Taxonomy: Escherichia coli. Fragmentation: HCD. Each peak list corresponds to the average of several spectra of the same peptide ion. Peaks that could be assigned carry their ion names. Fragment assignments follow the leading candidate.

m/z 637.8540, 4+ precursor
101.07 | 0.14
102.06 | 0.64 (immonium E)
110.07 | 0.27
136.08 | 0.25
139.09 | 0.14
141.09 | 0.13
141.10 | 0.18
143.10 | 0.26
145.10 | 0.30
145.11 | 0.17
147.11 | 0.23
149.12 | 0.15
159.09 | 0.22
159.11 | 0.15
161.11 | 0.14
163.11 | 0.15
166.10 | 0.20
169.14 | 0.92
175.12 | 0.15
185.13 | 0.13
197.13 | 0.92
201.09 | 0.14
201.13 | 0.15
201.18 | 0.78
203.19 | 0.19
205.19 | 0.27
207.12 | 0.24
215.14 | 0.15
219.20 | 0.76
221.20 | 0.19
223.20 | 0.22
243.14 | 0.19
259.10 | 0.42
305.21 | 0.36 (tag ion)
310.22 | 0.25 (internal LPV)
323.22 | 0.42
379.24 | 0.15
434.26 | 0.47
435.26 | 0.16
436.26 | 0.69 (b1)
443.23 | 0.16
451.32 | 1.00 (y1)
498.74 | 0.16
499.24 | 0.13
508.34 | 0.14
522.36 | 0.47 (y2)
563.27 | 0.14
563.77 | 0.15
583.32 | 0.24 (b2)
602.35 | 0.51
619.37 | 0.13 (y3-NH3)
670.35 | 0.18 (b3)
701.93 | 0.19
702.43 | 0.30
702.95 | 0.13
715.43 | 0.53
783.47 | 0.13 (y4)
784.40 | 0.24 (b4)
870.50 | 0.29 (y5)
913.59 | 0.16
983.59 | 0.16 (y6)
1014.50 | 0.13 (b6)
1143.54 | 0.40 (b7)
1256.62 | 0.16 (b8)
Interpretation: (itraq8)-MFSNTEELLPVISFNAK(itraq8) (99%)
Mods: an iTRAQ 8-plex tag on the N-terminus and an iTRAQ 8-plex tag on K17 | Molecular formula: C102[13C]14H186N26[15N]2O33S | Calculated mass: 2547.3868 Da | Backbone bonds with an ion: 12 of 16 | Protein match: Serine/threonine kinase YeaG (yeaG, P0ACY3) | Protein's organism: Escherichia coli